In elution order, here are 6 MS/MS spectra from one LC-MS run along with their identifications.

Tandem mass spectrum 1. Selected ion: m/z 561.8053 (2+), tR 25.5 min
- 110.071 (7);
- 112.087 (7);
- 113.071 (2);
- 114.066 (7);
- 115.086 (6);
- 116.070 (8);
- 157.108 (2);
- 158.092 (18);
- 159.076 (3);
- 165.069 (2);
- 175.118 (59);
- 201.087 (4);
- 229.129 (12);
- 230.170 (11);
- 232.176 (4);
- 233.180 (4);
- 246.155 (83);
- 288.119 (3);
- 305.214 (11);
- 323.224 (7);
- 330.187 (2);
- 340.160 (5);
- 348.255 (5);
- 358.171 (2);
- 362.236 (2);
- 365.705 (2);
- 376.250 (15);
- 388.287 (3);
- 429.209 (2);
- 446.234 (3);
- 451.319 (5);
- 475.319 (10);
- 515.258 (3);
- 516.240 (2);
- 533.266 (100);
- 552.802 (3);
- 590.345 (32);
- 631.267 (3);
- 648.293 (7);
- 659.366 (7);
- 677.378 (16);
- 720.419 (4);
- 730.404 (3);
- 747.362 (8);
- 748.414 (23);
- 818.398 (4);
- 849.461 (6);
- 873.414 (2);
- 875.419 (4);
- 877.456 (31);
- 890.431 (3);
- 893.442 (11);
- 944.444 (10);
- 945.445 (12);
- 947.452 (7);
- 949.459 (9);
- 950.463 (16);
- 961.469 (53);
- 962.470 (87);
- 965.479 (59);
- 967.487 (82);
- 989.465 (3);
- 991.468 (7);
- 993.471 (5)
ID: [TMTpro]-AVDSAEAR (firm)
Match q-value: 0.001
Peaks accounted for:
m/z 533.266: y5
m/z 246.155: y2
m/z 175.118: y1
m/z 590.345: b3
m/z 877.456: b6
m/z 748.414: b5
m/z 158.092: y1-NH3
m/z 677.378: b4
m/z 376.250: b1
m/z 229.129: y2-NH3
m/z 305.214: intact tag
m/z 475.319: b2
m/z 747.362: y7
m/z 112.087: R-NH3 immonium
m/z 648.293: y6
m/z 659.366: b4-H2O
m/z 849.461: a6
m/z 348.255: a1
m/z 720.419: a5
m/z 201.087: int. AE
m/z 552.802: precursor-H2O++
m/z 446.234: y4
m/z 515.258: y5-H2O
m/z 730.404: b5-H2O
m/z 288.119: int. SAE
m/z 159.076: int. SA
m/z 631.267: y6-NH3
m/z 516.240: y5-NH3
m/z 157.108: y1-H2O
m/z 429.209: y4-NH3
m/z 358.171: y3-NH3

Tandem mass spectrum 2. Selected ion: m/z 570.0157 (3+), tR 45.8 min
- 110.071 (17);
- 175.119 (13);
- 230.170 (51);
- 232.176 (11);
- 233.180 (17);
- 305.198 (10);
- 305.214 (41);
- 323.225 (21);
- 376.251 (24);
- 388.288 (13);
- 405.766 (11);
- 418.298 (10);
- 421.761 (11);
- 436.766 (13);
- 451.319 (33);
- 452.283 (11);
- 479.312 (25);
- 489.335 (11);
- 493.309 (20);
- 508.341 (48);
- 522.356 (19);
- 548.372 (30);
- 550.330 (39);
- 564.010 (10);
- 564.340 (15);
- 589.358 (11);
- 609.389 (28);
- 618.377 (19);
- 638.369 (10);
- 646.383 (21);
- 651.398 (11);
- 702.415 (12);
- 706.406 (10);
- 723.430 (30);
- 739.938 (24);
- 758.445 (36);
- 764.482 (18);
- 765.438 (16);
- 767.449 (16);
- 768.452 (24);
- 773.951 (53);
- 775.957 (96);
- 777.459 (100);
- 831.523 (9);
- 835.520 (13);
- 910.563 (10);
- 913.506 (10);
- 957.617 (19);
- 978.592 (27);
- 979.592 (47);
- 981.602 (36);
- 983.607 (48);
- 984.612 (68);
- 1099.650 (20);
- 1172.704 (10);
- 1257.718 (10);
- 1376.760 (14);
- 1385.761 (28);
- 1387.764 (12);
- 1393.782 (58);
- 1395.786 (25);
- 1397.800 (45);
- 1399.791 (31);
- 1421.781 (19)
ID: [TMTpro]-LRGGSPLNTGK[TMTpro] (firm)
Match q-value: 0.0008
Peaks accounted for:
m/z 508.341: y2
m/z 305.214: intact tag
m/z 550.330: b8++
m/z 758.445: b5-NH3
m/z 451.319: y1
m/z 723.430: y4
m/z 609.389: y3
m/z 493.309: b7++
m/z 1099.650: b8
m/z 564.340: precursor-NH3+++
m/z 436.766: b6++
m/z 1257.718: b10
m/z 706.406: y4-NH3
m/z 305.198: y3++
m/z 418.298: b1
m/z 564.010: precursor-H2O+++

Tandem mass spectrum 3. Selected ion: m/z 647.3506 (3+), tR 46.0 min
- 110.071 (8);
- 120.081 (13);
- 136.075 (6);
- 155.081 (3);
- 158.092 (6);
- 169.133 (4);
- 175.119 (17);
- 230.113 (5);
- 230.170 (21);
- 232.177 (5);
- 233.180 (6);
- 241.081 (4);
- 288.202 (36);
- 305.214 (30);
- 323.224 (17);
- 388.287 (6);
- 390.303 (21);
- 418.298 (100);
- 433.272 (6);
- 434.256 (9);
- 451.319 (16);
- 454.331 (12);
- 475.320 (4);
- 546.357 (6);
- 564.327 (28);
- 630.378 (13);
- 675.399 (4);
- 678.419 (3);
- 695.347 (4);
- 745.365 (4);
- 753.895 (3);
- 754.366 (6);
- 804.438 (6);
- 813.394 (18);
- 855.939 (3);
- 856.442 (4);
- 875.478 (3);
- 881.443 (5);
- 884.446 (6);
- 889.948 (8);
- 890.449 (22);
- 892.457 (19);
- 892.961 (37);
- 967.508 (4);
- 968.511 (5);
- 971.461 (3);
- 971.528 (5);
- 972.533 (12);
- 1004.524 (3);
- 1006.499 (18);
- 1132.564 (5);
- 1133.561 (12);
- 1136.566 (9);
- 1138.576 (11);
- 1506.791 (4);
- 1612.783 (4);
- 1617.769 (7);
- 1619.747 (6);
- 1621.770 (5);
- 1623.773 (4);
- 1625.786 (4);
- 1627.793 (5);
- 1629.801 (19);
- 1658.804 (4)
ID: [TMTpro]-EYTDASFTNRK[TMTpro] (good)
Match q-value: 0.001
Peaks accounted for:
m/z 305.214: intact tag
m/z 564.327: y7++
m/z 813.394: b4
m/z 451.319: y1
m/z 120.081: F immonium
m/z 434.256: b1
m/z 136.075: Y immonium
m/z 1506.791: y10
m/z 745.365: b10++
m/z 753.895: y10++
m/z 971.461: b6

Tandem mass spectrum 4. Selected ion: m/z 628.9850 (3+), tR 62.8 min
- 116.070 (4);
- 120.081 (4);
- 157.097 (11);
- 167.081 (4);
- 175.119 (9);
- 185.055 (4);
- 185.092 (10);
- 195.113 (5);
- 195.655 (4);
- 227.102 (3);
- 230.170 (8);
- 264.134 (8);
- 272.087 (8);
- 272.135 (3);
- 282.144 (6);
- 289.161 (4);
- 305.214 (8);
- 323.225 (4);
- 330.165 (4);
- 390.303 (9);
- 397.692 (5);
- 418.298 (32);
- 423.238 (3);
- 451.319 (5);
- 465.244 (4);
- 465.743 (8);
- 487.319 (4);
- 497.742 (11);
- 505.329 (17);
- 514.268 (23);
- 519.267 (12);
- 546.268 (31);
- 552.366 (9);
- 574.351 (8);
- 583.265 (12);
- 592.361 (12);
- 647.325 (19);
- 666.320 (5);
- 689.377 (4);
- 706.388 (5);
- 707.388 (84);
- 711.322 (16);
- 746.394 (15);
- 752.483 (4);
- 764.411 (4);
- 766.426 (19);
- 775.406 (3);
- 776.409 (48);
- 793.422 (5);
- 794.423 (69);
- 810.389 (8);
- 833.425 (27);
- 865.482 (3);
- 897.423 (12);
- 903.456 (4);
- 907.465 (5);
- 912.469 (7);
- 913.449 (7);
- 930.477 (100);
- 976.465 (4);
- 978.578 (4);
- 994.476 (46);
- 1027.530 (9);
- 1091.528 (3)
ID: [TMTpro]-ISSDSPPSVQFM[Oxidation]NR (firm)
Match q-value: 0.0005
Peaks accounted for:
m/z 930.477: y8-CH4SO
m/z 707.388: b4
m/z 794.423: b5
m/z 776.409: b5-H2O
m/z 994.476: y8
m/z 418.298: b1
m/z 546.268: y9++
m/z 833.425: y7-CH4SO
m/z 514.268: y9-CH4SO++
m/z 647.325: y5-CH4SO
m/z 766.426: a5
m/z 505.329: b2
m/z 711.322: y5
m/z 746.394: y6-CH4SO
m/z 519.267: y4-CH4SO
m/z 897.423: y7
m/z 583.265: y4
m/z 592.361: b3
m/z 157.097: int. SP-CO
m/z 497.742: y8++
m/z 185.092: int. SP
m/z 175.119: y1
m/z 1027.530: y9-CH4SO
m/z 390.303: a1
m/z 465.743: y8-CH4SO++
m/z 810.389: y6
m/z 305.214: intact tag
m/z 574.351: b3-H2O
m/z 264.134: int. SPP-H2O
m/z 282.144: int. SPP
m/z 195.113: int. PP
m/z 487.319: b2-H2O
m/z 120.081: F immonium
m/z 689.377: b4-H2O
m/z 976.465: y8-H2O
m/z 289.161: y2
m/z 167.081: int. SP-H2O
m/z 1091.528: y9
m/z 272.135: y2-NH3

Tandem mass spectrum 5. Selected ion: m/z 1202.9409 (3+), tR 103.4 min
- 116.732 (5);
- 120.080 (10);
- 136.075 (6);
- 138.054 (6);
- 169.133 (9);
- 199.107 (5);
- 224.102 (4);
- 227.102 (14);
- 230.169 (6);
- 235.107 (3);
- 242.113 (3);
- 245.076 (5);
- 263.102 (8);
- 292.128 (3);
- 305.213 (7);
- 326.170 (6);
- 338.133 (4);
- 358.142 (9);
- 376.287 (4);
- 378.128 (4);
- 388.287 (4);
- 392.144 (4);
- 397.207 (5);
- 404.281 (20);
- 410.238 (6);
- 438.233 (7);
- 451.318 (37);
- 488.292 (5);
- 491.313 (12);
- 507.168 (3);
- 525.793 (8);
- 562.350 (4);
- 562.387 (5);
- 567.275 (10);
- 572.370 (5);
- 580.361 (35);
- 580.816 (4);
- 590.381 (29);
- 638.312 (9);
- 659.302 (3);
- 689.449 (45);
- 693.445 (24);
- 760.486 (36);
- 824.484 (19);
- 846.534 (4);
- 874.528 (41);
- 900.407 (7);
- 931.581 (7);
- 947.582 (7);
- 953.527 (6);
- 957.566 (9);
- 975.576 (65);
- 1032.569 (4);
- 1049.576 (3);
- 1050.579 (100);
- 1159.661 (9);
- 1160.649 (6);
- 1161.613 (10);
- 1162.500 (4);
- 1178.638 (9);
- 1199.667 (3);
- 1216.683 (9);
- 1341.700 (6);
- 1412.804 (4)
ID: [TMTpro]-VSVVANTPSGPVEAFDFDEYQPEMLEK[TMTpro] (firm)
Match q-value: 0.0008
Peaks accounted for:
m/z 1050.579: y6
m/z 975.576: b7
m/z 689.449: b4
m/z 874.528: b6
m/z 451.318: y1
m/z 760.486: b5
m/z 580.361: y2
m/z 590.381: b3
m/z 693.445: y3
m/z 404.281: b1
m/z 824.484: y4
m/z 227.102: int. PE
m/z 491.313: b2
m/z 567.275: int. PSGPVE
m/z 120.080: F immonium
m/z 1161.613: y7-NH3
m/z 1216.683: b10
m/z 957.566: b7-H2O
m/z 1178.638: y7
m/z 358.142: int. PEM
m/z 1159.661: b9
m/z 263.102: int. FD
m/z 525.793: y6++
m/z 947.582: a7
m/z 438.233: int. PSGPV
m/z 305.213: intact tag
m/z 136.075: Y immonium
m/z 326.170: int. PVE
m/z 1341.700: y8
m/z 953.527: y5
m/z 245.076: int. DE
m/z 572.370: b3-H2O
m/z 562.387: a3
m/z 199.107: int. TP
m/z 397.207: int. PVEA
m/z 580.816: y7-H2O++
m/z 846.534: a6
m/z 378.128: int. DFD
m/z 1032.569: y6-H2O
m/z 224.102: int. PSG-H2O
m/z 1412.804: b12
m/z 392.144: int. FDE
m/z 562.350: y2-H2O
m/z 376.287: a1
m/z 292.128: int. YQ
m/z 235.107: int. FD-CO
m/z 659.302: int. PVEAFD
m/z 242.113: int. PSG
m/z 507.168: int. DFDE

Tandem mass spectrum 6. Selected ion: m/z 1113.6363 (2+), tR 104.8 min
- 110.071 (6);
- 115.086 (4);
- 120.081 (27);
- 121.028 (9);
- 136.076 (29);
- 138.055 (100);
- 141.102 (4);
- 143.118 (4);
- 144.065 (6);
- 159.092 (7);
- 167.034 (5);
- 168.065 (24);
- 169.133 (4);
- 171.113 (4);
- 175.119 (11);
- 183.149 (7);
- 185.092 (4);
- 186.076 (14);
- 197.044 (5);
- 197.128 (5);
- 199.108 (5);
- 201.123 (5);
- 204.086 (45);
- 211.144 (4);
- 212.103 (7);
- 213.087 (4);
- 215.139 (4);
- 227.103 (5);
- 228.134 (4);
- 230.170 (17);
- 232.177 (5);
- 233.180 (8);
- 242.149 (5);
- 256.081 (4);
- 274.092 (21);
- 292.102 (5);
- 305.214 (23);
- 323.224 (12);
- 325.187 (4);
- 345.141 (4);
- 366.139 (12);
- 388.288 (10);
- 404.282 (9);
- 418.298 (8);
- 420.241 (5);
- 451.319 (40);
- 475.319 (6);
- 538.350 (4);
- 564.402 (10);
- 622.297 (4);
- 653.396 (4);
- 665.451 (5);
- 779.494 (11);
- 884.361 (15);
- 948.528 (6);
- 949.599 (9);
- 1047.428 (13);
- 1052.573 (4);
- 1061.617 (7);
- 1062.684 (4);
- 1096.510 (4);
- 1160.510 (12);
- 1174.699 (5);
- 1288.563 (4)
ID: [TMTpro]-VAGSVTELIQAAEAMK[TMTpro] (good)
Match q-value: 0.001
Peaks accounted for:
m/z 451.319: y1
m/z 305.214: intact tag
m/z 404.282: b1
m/z 1061.617: b8
m/z 948.528: b7
m/z 475.319: b2
m/z 1174.699: b9
m/z 653.396: y3
m/z 1052.573: y7

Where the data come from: The specimen is from Homo sapiens. The protein sample was treated with trypsin for digestion. Fragmentation: HCD; instrument: Orbitrap Exploris 480.